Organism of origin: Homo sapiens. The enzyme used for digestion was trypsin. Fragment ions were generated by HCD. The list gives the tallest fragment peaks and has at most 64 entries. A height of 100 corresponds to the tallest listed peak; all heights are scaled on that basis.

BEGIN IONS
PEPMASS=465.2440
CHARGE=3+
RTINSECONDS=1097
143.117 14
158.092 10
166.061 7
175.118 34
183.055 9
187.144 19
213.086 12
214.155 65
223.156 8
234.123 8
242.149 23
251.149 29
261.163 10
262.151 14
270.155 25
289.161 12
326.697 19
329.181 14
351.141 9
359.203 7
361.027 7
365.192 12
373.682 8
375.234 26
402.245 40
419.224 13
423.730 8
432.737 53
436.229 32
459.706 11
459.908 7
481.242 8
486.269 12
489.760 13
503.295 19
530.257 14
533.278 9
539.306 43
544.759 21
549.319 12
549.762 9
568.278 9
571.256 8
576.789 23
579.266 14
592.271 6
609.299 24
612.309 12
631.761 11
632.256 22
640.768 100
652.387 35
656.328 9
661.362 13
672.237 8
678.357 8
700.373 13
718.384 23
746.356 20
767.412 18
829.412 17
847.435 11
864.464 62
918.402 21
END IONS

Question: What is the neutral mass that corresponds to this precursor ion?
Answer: 1392.710 Da, obtained as 3 × (m/z − 1.00728).

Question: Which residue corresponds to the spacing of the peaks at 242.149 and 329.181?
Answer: Here the gap is 87.032, a match for serine (S) with its residue mass of 87.032.

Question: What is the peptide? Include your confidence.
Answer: [Acetyl]-KASSNPDLHLNR [99%]

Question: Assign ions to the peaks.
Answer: 175.118 (y1) | 289.161 (y2) | 402.245 (y3) | 539.306 (y4) | 270.155 (y4++) | 652.387 (y5) | 326.697 (y5++) | 767.412 (y6) | 864.464 (y7) | 432.737 (y7++) | 489.760 (y8++) | 533.278 (y9++) | 576.789 (y10++) | 612.309 (y11++) | 242.149 (b2) | 329.181 (b3) | 530.257 (b5) | 158.092 (y1-NH3) | 847.435 (y7-NH3) | 423.730 (y7-H2O++) | 481.242 (y8-NH3++) | 568.278 (y10-NH3++) | 609.299 (b6-H2O) | 143.117 (a1) | 214.155 (a2) | 213.086 (internal PD) | 223.156 (internal LH-CO) | 251.149 (internal LH) | 365.192 (internal HLN)

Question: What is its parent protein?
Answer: Tetratricopeptide repeat protein 5 (TTC5, Q8N0Z6), residues 219 to 230.

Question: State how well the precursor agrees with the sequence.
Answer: m/z (calc) = 465.2443; error = -0.6 ppm.

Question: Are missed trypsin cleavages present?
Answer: 1, on the C-terminal side of K1.

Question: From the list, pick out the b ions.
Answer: b2, b3 and b5.